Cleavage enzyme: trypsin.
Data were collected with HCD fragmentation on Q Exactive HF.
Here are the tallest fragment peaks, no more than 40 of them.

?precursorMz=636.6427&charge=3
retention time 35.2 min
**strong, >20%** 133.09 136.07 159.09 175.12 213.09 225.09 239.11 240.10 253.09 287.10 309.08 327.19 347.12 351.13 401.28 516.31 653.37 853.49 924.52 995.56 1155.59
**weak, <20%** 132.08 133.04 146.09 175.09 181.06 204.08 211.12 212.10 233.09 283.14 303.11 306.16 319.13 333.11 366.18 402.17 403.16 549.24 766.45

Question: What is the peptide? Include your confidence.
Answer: QQYFWC(cam)AASLHDILR - very high, 99%

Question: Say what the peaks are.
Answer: Imm-C(cam) (133.04); Imm-Y (136.07); Imm-W (159.09); y1 (175.12); b2-H2O (239.11); b2-NH3 (240.10); int(C(cam)AA) (303.11); y5(2+) (327.19); int(LHD) (366.18); y3 (401.28); b3-H2O (402.17); b3-NH3 (403.16); y4 (516.31); b4-H2O (549.24); y5 (653.37); y6 (766.45); y7 (853.49); y8 (924.52); y9 (995.56); y10 (1155.59)

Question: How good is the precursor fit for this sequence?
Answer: A theoretical m/z of 636.6456 puts the error at -4.5 ppm.

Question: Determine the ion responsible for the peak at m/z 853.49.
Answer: m/z 853.49 is due to y7, that is, the last 7 residues (SLHDILR), charge 1+.